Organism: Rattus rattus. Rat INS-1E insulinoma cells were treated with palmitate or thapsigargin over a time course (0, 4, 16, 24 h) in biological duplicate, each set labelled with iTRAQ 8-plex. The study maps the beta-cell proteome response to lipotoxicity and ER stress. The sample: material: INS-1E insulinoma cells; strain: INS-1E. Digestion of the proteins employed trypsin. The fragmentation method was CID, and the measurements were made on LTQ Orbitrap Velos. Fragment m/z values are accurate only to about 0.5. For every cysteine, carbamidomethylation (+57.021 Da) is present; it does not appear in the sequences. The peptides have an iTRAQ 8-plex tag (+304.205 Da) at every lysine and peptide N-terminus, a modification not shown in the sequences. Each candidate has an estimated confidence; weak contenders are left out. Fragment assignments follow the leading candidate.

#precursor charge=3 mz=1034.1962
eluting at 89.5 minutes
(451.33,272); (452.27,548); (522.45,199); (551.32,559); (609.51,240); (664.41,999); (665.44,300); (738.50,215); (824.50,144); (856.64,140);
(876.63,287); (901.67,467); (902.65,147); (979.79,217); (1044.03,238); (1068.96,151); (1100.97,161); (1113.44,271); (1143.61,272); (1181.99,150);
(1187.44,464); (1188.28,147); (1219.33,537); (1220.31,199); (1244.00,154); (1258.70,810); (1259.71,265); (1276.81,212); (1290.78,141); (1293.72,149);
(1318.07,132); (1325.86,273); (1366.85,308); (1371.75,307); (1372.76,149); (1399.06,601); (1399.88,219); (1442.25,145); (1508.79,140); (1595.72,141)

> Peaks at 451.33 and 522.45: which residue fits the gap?
The gap equals 71.12 and corresponds to alanine (A), which has a residue mass of 71.04.

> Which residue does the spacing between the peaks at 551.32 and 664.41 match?
The observed gap, 113.09, agrees with the residue mass of leucine or isoleucine (L/I), 113.08.

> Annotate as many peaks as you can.
451.33 -> y1; 522.45 -> y2; 609.51 -> y3; 738.50 -> y4; 901.67 -> y5; 1143.61 -> y7; 1258.70 -> y8; 1371.75 -> y9; 1508.79 -> y10; 1595.72 -> y11; 1113.44 -> y16²⁺; 1219.33 -> y18²⁺; 452.27 -> b1; 551.32 -> b2; 664.41 -> b3; 876.63 -> b5; 979.79 -> b14²⁺; 1044.03 -> b15²⁺; 1100.97 -> b16²⁺; 1181.99 -> b17²⁺; 1325.86 -> b20²⁺; 856.64 -> b12-H2O²⁺; 665.44 -> b3+i; 902.65 -> y5+i; 1259.71 -> y8+i; 1372.76 -> y9+i

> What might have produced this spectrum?
FVIPDFM[+15.9949]SFTSHIDELYESAK [firm]

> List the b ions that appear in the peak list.
b1, b2, b3, b5, b14, b15, b16, b17 and b20.

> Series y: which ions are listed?
y1, y2, y3, y4, y5, y7, y8, y9, y10, y11, y16 and y18.

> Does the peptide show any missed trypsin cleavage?
It has none.